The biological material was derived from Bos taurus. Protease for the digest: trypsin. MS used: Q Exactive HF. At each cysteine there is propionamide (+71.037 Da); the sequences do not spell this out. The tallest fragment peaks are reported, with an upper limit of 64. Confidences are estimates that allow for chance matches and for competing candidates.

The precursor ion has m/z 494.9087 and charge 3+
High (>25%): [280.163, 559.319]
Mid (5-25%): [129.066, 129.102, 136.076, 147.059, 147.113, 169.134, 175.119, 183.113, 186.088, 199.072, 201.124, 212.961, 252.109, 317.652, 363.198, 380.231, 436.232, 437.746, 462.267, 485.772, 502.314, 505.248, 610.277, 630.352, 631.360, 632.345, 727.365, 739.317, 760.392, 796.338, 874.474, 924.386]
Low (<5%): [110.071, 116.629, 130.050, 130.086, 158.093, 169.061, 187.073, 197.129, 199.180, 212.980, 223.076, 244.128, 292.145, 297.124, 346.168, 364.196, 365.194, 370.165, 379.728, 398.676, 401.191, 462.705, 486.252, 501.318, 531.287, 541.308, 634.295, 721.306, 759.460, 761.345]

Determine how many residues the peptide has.
It has 14 residues.

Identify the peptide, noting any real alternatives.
{"GHGLACEGQPVTSR": "secure"}

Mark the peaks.
ion	m/z
y1 +R	175.119
y3 +TS	363.198
y4 +V	462.267
y5 +P	559.319
y5 2+	280.163
b3 +GHG	252.109
b4 +L	365.194
b5 +A	436.232
b6 +C	610.277
b7 +E	739.317
b7 2+	370.165
b8 +G	796.338
b8 2+	398.676
b9 2+ +Q	462.705
y1-NH3	158.093
y3-NH3	346.168
y5-H2O	541.308
y7-NH3	727.365
b7-H2O	721.306
internal EG-H2O	169.061
internal PV-CO	169.134
internal VT-H2O	183.113
internal GQ	186.088
internal EG	187.073
internal PV	197.129
internal VT	201.124
immonium H	110.071

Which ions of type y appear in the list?
y1, y3, y4 and y5.